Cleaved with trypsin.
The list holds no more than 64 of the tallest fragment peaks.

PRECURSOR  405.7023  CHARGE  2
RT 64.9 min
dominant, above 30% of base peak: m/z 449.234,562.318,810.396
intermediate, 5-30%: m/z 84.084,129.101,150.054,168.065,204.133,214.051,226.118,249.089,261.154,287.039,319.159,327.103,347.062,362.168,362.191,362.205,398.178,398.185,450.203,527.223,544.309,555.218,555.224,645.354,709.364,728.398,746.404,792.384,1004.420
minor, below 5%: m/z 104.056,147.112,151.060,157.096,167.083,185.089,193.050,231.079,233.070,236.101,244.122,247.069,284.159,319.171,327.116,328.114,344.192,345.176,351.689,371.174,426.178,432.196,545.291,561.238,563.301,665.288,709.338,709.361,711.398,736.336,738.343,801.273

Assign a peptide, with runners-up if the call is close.
TM[+15.9949]LSTNK, near certain

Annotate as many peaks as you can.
{"129.101": "y1-18", "147.112": "y1", "185.089": "b2-64", "231.079": "b2-18", "249.089": "b2", "261.154": "y2", "344.192": "y3-18", "345.176": "y3-17", "362.168": "b3", "362.205": "y3", "449.234": "y4", "544.309": "y5-18", "545.291": "y5-17", "562.318": "y5", "645.354": "y6-64", "709.361": "y6", "810.396": "parent"}

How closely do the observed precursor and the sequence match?
Using the theoretical m/z of 405.7049, one obtains an error of -6.5 ppm.

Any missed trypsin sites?
Missed cleavages: none.